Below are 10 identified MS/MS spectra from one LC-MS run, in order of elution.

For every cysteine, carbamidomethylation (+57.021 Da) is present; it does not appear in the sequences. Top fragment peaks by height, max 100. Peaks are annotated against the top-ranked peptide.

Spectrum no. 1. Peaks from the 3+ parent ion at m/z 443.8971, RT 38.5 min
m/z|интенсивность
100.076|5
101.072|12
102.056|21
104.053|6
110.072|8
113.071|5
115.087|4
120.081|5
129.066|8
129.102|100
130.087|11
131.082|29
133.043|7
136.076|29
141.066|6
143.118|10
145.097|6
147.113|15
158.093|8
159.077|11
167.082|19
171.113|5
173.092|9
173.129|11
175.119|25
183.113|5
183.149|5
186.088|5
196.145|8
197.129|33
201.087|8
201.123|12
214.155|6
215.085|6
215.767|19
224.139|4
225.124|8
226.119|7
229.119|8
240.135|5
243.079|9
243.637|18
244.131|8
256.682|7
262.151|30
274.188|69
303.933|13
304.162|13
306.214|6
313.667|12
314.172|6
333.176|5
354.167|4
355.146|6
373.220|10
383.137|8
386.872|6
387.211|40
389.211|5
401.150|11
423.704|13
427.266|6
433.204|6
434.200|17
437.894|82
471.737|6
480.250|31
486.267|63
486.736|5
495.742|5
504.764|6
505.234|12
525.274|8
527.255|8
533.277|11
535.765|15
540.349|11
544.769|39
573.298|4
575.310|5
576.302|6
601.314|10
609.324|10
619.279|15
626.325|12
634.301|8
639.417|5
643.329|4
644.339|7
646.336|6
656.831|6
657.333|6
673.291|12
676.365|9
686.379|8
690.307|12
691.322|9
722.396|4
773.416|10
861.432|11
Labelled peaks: a1+ = 101.072; imm(E) = 102.056; y1-NH3+ = 158.093; y1+ = 175.119; a2+ = 214.155; b2-H2O+ = 224.139; b2-NH3+ = 225.124; y2+ = 304.162; b3-NH3+ = 354.167; y6++ = 423.704; y3+ = 433.204; p-H2O+++ = 437.894; y7-NH3++ = 471.737; y7++ = 480.250; b8-H2O++ = 504.764; y8-H2O++ = 535.765; y8++ = 544.769; y9++ = 601.314; y5+ = 690.307
Putative peptide: QLELRQEEER
Posterior probability: 0.99
Other candidates: none in contention
Backbone bonds with an ion: 8 of 9
Probable co-eluting peptide: GKQLIVANAGDSR [z=3] - y2+ = 262.151; b4+ = 427.266; y4+ = 434.200; y5+ = 505.234; b5+ = 540.349; y6+ = 619.279; b6+ = 639.417

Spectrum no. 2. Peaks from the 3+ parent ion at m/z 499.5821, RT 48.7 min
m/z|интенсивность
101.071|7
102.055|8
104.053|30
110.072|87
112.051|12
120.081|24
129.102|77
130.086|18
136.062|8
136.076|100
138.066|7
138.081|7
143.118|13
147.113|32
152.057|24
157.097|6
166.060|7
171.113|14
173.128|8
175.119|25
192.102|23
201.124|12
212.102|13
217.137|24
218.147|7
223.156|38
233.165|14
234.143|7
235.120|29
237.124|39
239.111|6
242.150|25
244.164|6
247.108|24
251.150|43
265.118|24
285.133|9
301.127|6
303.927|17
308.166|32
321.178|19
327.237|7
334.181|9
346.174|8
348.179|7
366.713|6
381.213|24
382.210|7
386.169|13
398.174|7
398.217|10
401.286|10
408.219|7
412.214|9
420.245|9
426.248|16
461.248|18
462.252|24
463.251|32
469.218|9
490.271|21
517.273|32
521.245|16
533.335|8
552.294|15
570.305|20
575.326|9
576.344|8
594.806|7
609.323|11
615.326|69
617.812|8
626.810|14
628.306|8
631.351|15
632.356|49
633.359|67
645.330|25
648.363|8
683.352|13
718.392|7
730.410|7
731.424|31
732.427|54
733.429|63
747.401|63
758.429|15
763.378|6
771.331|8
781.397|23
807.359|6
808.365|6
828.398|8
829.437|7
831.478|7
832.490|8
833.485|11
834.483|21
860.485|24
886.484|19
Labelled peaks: imm(E) = 102.055; imm(M) = 104.053; y1-H2O+ = 129.102; y1-NH3+ = 130.086; y1+ = 147.113; a2+ = 217.137; y2+ = 234.143; y3+ = 321.178; y4+ = 420.245; b4-H2O+ = 426.248; y5+ = 533.335; y11-H2O++ = 617.812; y11++ = 626.810; y6+ = 648.363; y12++ = 683.352
Putative peptide: MLKAEM(ox)EDLVSSK
Posterior probability: 0.90
Other candidates: none in contention
Backbone bonds with an ion: 8 of 12

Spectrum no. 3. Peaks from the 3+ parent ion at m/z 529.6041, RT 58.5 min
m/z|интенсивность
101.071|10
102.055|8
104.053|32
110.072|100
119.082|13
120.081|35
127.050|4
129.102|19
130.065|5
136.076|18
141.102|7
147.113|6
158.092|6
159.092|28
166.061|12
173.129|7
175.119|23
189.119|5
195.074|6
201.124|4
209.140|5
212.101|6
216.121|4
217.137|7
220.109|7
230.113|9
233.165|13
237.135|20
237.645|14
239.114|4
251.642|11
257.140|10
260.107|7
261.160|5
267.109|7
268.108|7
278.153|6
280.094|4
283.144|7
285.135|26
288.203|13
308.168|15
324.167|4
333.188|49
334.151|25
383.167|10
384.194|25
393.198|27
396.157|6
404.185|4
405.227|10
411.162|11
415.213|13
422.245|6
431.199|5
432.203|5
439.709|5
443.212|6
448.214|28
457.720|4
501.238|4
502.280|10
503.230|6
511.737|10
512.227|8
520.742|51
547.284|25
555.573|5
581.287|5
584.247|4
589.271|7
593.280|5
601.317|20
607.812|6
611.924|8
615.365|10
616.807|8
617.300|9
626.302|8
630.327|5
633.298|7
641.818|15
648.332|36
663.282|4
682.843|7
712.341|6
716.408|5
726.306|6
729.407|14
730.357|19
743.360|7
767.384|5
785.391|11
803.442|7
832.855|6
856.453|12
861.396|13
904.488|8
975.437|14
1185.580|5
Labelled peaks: a2+ = 101.071; imm(M) = 104.053; imm(F) = 120.081; y1-H2O+ = 129.102; imm(Y) = 136.076; y1+ = 147.113; b3+ = 260.107; y11++ = 607.812; b14-NH3++ = 712.341; y7+ = 716.408; y8+ = 803.442; y9+ = 904.488
Putative peptide: GAMIFYTSGTTGRPK
Posterior probability: 0.90
Other candidates: none in contention
Backbone bonds with an ion: 6 of 14
Probable co-eluting peptide: VHAPPINMESVHMK [z=3] - b2+ = 237.135; y2+ = 278.153; b4+ = 405.227; y3+ = 415.213; b5+ = 502.280; y5+ = 601.317; b6+ = 615.365; b7+ = 729.407; y6+ = 730.357; y7+ = 861.396; y8+ = 975.437; y10+ = 1185.580

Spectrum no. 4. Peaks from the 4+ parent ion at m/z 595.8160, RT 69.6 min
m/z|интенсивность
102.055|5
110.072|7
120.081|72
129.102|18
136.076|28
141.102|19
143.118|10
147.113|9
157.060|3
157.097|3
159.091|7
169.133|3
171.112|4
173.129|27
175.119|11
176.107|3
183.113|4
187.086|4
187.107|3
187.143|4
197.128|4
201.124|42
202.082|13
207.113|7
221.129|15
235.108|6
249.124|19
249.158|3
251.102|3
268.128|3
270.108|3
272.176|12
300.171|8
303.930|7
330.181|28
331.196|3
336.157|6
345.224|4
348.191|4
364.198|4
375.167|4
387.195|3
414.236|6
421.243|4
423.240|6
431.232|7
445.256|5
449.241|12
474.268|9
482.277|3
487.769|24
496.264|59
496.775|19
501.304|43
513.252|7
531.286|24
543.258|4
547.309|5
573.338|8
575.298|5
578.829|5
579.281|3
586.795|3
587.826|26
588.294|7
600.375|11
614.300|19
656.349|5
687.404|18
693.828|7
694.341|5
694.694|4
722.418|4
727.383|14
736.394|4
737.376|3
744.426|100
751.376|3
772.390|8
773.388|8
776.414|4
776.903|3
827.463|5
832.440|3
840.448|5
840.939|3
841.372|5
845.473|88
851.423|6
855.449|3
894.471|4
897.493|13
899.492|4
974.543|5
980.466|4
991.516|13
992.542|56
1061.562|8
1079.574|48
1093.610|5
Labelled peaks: imm(E) = 102.055; imm(H) = 110.072; imm(W) = 159.091; y1+ = 175.119; a2+ = 272.176; b2+ = 300.171; y6++ = 364.198; y4+ = 513.252; y10++ = 547.309; y5+ = 614.300; y18+++ = 656.349; y6+ = 727.383; y14++ = 776.414; y15++ = 840.448; y8+ = 897.493; y10+ = 1093.610
Putative peptide: IWNSSLQSNKEPVGILTSNHR
Posterior probability: 0.90
Other candidates: none in contention
Backbone bonds with an ion: 10 of 20

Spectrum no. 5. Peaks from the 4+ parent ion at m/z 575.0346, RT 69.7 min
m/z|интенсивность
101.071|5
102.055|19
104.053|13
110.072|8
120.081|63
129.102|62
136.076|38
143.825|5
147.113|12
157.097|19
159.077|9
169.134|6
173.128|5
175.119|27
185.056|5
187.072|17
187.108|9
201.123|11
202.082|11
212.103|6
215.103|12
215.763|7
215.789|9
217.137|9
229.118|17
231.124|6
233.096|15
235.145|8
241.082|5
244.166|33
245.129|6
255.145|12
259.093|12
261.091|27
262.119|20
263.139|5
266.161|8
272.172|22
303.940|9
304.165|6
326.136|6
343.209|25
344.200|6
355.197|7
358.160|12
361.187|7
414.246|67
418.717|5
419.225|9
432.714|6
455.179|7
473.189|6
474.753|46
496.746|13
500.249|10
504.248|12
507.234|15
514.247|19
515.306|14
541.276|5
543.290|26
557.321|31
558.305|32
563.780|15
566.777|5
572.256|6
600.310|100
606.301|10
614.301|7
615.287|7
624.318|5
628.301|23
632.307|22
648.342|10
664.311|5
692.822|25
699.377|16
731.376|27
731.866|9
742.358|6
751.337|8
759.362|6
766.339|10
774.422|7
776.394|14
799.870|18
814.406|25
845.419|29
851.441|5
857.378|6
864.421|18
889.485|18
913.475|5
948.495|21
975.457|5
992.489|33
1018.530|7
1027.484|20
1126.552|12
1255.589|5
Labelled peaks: imm(E) = 102.055; imm(H) = 110.072; imm(Y) = 136.076; y1+ = 175.119; y2-NH3+ = 255.145; b2+ = 266.161; y2+ = 272.172; y3+ = 343.209; VEE internal = 358.160; y4+ = 414.246; b8++ = 432.714; EEVD internal = 473.189; b9++ = 514.247; y5+ = 543.290; b10++ = 563.780; y6+ = 600.310; b11++ = 628.301; b6+ = 664.311; b12++ = 692.822; y7+ = 699.377; b13++ = 742.358; b7+ = 751.337; b14++ = 799.870; y8+ = 814.406; b8+ = 864.421; y9+ = 913.475; b9+ = 1027.484; b10+ = 1126.552; b11+ = 1255.589
Putative peptide: KHPDADSLYVEEVDVGEAAPR
Posterior probability: 0.99
Other candidates: none in contention
Backbone bonds with an ion: 16 of 20
Probable co-eluting peptide: GVFNVQMEPK [z=2] - y1+ = 147.113; b2+ = 157.097; y2+ = 244.166; b3+ = 304.165; y4+ = 504.248; y5+ = 632.307; y6+ = 731.376; y7+ = 845.419; y8+ = 992.489

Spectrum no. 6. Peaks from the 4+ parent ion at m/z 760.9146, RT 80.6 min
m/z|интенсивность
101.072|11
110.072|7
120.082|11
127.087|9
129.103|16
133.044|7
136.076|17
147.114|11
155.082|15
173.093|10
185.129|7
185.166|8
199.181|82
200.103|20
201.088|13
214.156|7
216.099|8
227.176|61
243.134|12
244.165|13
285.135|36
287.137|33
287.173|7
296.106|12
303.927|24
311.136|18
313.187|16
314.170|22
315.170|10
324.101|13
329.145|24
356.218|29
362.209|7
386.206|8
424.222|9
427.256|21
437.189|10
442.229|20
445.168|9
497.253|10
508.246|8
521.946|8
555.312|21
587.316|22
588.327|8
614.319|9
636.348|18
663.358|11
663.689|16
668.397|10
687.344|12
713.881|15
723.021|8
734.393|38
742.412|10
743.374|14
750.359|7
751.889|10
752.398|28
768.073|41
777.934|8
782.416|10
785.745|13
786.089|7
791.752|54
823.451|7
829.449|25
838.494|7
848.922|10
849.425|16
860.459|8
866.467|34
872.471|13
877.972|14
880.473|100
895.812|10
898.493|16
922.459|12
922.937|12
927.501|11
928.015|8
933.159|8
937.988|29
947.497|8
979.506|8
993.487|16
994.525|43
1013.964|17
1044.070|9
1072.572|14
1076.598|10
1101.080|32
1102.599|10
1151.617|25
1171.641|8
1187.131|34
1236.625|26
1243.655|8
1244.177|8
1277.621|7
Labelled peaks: imm(Q) = 101.072; imm(H) = 110.072; imm(Y) = 136.076; AT-H2O internal = 155.082; AT internal = 173.093; IA internal = 185.129; a2+ = 199.181; AQ internal = 200.103; EA internal = 201.088; TGG internal = 216.099; b2+ = 227.176; LE internal = 243.134; ATGG internal = 287.137; EAQ-H2O internal = 311.136; AQI internal = 313.187; LEA internal = 314.170; TGGV internal = 315.170; EAQ internal = 329.145; b3+ = 356.218; b4+ = 427.256; LEAQ internal = 442.229; y13+++ = 521.946; b5+ = 555.312; y15+++ = 587.316; y5+ = 636.348; y17+++ = 663.358; y17+++ 13C = 663.689; b6+ = 668.397; y12++ = 713.881; y20+++ = 734.393; y21+++ = 768.073; y13++ = 782.416; y22+++ = 791.752; b8-NH3+ = 823.451; y23+++ = 829.449; y15++ = 880.473; y25+++ = 895.812; y16++ = 937.988; y8+ = 947.497; y17++ = 994.525; y18++ = 1044.070; y19++ = 1072.572; y20++ = 1101.080; y21++ = 1151.617; y22++ = 1187.131; y23++ = 1243.655; b24-NH3++ = 1244.177
Putative peptide: LLEAQIATGGVIDPVHSHRVPVDVAYQR
Posterior probability: 0.99
Other candidates: none in contention
Backbone bonds with an ion: 16 of 27

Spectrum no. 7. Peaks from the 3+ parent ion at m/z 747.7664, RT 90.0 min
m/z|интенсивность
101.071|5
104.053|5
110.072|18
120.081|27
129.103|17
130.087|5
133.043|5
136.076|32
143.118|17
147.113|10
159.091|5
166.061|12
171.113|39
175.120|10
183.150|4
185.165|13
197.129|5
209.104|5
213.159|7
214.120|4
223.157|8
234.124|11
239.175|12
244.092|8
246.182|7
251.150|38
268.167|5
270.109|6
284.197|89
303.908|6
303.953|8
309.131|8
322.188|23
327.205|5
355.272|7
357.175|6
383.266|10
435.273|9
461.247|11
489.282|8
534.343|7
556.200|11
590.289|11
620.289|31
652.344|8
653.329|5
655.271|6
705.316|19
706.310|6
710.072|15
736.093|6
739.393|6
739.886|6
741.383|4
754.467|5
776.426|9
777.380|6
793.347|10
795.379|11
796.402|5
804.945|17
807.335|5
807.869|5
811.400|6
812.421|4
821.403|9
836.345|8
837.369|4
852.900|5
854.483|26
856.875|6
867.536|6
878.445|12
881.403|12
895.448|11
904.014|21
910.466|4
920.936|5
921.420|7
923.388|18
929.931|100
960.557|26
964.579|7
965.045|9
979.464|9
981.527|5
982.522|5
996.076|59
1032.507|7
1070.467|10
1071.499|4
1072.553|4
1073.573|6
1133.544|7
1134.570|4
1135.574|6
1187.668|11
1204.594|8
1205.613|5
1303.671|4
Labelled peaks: imm(H) = 110.072; y1+ = 175.120; a2+ = 223.157; b2+ = 251.150; PGL internal = 268.167; ALV internal = 284.197; b3+ = 322.188; ALVV internal = 383.266; b4+ = 435.273; b5+ = 534.343; y20+++ = 710.072; y14++ = 776.426; y15++ = 804.945; y16++ = 854.483; y17++ = 904.014; y18++ = 960.557; y19++ = 996.076
Putative peptide: LHALVVGPGLGRDDLLLNNVR
Posterior probability: 0.90
Other candidates: none in contention
Backbone bonds with an ion: 8 of 20

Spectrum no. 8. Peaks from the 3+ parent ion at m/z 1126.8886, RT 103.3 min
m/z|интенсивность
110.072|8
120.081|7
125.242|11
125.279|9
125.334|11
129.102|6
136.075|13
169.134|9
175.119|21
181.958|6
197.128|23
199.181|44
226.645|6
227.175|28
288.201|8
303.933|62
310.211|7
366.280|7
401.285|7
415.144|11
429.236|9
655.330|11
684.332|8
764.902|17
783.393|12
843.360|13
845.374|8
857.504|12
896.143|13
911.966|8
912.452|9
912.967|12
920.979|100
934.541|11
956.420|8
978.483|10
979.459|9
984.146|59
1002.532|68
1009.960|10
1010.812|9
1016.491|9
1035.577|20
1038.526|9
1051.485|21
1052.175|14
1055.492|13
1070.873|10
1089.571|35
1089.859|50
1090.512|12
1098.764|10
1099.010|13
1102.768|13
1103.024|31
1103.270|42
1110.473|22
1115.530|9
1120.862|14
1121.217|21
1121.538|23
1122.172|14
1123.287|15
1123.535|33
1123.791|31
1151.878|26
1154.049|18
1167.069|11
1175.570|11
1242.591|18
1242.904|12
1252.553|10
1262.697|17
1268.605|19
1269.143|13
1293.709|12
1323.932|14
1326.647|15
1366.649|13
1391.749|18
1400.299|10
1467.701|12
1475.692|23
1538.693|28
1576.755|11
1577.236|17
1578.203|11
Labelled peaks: imm(H) = 110.072; imm(F) = 120.081; imm(Y) = 136.075; y1+ = 175.119; a2+ = 199.181; b2+ = 227.175; DPSD internal = 415.144; b4+ = 429.236; y12++ = 764.902; b8+ = 843.360; y15-H2O++ = 911.966; y15-NH3++ = 912.452; y15++ = 920.979; y7+ = 934.541; y16++ = 978.483; y8+ = 1035.577; b10-NH3+ = 1055.492; p-NH3+++ = 1121.217; y10+ = 1262.697; y11+ = 1391.749; y25++ = 1475.692; b14+ = 1538.693; y27++ = 1576.755
Putative peptide: ILSDPSDDTKGFFDPNTHENLTYLQLLER
Posterior probability: 0.90
Other candidates: none in contention
Backbone bonds with an ion: 11 of 28
Probable co-eluting peptide: VPLTEDQSNAWGYAECPKEEQAPPMLGSQEGHLVEEVILR [z=4] - b2+ = 197.128; y2+ = 288.201; b3+ = 310.211; y3+ = 401.285; b6+ = 655.330; y7+ = 857.504; y11+ = 1293.709

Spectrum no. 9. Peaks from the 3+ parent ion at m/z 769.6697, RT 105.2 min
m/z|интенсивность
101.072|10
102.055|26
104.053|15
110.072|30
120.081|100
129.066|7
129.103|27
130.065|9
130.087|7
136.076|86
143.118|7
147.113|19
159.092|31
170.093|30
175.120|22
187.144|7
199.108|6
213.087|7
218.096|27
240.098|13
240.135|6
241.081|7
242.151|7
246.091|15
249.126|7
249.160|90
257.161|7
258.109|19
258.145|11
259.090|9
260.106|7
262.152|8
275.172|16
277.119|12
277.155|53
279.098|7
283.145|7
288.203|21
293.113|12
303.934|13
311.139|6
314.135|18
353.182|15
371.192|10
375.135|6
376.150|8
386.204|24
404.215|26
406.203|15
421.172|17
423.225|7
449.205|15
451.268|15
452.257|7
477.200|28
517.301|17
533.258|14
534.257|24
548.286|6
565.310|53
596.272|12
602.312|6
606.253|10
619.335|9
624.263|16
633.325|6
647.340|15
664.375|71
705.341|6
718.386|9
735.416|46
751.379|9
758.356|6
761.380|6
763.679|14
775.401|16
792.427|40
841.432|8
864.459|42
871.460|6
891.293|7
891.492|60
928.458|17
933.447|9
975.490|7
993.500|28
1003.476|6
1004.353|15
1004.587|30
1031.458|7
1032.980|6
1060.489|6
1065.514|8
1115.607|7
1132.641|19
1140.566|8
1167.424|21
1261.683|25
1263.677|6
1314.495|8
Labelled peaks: imm(E) = 102.055; imm(M) = 104.053; imm(H) = 110.072; imm(F) = 120.081; imm(Y) = 136.076; y1+ = 175.120; a2+ = 218.096; b2+ = 246.091; y2+ = 288.203; b3+ = 375.135; y3+ = 451.268; FEEA internal = 477.200; y4-NH3+ = 548.286; y4+ = 565.310; y5+ = 664.375; y6-NH3+ = 718.386; y6+ = 735.416; y7+ = 864.459; y8-H2O+ = 975.490; y8+ = 993.500; y16++ = 1031.458; y9+ = 1140.566; b9+ = 1167.424; b10+ = 1314.495
Putative peptide: NMETMHMEYFEEAVNYLR
Posterior probability: 0.99
Other candidates: none in contention
Backbone bonds with an ion: 11 of 17

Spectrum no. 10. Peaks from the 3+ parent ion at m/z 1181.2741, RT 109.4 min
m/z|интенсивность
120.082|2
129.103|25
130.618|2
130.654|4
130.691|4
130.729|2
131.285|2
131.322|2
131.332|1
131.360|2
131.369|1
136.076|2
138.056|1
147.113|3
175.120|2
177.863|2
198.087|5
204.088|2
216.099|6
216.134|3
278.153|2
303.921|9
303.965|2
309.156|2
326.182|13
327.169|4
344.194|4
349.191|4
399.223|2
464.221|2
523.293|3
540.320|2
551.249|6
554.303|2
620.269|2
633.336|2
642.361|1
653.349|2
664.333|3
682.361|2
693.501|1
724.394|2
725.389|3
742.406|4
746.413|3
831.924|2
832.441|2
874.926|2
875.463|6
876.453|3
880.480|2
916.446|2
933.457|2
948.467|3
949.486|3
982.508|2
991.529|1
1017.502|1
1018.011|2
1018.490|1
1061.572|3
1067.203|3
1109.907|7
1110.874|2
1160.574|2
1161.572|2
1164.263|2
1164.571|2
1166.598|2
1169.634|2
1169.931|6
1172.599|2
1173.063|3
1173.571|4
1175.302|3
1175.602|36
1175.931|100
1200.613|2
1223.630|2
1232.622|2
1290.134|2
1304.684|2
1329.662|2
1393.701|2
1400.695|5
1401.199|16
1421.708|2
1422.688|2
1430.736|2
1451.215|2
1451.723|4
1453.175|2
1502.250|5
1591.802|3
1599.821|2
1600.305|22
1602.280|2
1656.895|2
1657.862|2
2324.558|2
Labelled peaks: y1-H2O+ = 129.103; y1+ = 147.113; b2-H2O+ = 198.087; b2+ = 216.099; y2+ = 278.153; b3-H2O+ = 326.182; b3-NH3+ = 327.169; b3+ = 344.194; y3+ = 349.191; PVTT internal = 399.223; y4+ = 464.221; b5-NH3+ = 523.293; b5+ = 540.320; y5+ = 551.249; y6+ = 664.333; b7-H2O+ = 724.394; b7-NH3+ = 725.389; b7+ = 742.406; b16-H2O++ = 831.924; b16-NH3++ = 832.441; y17++ = 874.926; y9+ = 948.467; y20++ = 1017.502; y20++ 13C = 1018.011; y10+ = 1061.572; y23++ = 1166.598; p-NH3+++ = 1175.602; p-NH3+++ 13C = 1175.931; b24-NH3++ = 1232.622; y12+ = 1304.684; y27++ = 1400.695; b28-H2O++ = 1430.736; y28++ = 1451.215; y28++ 13C = 1451.723; y31++ = 1599.821
Putative peptide: QSKPVTTPEEIAQVATISANGDKDIGNIISDAMK
Posterior probability: 0.99
Other candidates: none in contention
Backbone bonds with an ion: 17 of 33

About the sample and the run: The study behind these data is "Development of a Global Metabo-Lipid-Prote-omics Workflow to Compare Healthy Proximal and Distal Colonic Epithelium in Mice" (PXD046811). Organism: Mus musculus. Protease used: trypsin. The measurements used Q Exactive HF-X as the mass spectrometer and HCD for fragmentation.